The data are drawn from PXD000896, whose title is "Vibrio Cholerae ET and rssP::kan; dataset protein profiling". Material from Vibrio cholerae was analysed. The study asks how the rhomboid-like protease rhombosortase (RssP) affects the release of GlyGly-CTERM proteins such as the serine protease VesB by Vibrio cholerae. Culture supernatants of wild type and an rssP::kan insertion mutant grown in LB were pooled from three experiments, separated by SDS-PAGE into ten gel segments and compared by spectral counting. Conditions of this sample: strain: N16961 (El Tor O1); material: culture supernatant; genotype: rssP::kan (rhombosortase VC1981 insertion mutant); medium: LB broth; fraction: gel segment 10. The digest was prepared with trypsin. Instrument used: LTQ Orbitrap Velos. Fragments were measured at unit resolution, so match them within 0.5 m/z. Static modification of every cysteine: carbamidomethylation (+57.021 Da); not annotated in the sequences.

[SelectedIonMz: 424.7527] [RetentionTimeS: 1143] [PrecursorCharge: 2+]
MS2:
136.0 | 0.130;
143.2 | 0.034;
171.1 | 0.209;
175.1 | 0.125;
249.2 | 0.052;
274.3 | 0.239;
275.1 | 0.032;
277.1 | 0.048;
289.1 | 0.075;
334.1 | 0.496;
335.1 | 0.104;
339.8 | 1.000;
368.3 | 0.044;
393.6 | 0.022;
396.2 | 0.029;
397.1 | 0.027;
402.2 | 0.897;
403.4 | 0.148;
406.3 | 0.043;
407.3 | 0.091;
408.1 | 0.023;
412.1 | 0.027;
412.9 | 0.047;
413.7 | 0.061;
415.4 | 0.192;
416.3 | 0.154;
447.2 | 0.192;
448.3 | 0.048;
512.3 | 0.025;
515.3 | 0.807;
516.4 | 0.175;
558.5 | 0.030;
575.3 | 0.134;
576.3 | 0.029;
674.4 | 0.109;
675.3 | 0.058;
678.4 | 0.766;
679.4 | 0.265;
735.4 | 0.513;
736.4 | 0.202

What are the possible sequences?
LGYIQVR (0.99)

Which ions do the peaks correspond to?
175.1: y1, 274.3: y2, 402.2: y3, 515.3: y4, 678.4: y5, 339.8: y5++, 735.4: y6, 368.3: y6++, 171.1: b2, 334.1: b3, 447.2: b4, 575.3: b5, 674.4: b6, 143.2: a2, 136.0: imm(Y), 403.4: y3 iso1, 448.3: b4 iso1, 516.4: y4 iso1, 576.3: b5 iso1, 675.3: b6 iso1, 679.4: y5 iso1, 736.4: y6 iso1